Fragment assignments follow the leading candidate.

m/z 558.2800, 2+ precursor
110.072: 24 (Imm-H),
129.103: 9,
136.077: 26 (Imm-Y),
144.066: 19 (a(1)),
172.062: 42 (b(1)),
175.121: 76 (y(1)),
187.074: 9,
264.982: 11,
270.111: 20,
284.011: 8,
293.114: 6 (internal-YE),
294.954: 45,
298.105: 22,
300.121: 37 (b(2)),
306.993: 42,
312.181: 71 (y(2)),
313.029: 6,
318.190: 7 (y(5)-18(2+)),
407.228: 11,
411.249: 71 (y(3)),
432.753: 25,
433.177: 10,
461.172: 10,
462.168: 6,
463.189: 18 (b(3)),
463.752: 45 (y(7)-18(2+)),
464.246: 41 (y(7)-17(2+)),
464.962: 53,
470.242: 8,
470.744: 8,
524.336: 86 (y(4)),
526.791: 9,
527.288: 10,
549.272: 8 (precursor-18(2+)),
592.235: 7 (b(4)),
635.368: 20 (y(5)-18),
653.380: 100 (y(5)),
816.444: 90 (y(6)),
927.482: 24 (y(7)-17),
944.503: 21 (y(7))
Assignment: [Acetyl]-EQYELVHR
How sure: near certain, 99%
Mods: acetylation on the N-terminus
Molecular formula: C49H74N14O16
Theoretical neutral mass: 1114.5407 Da
Precursor mass error: +4.2 ppm
Share of listed intensity explained: 72%
Bond coverage: 7 of 7
Protein match: Tyrosine-protein phosphatase non-receptor type 12 (PTPN12, Q05209)
Protein positions: 281-288
Taxon: Homo sapiens
Measured neutral mass: 1114.545 Da
Stretches of unproven order: none

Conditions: The sample was prepared from Homo sapiens. Protease used: trypsin. Spectra were acquired by HCD fragmentation.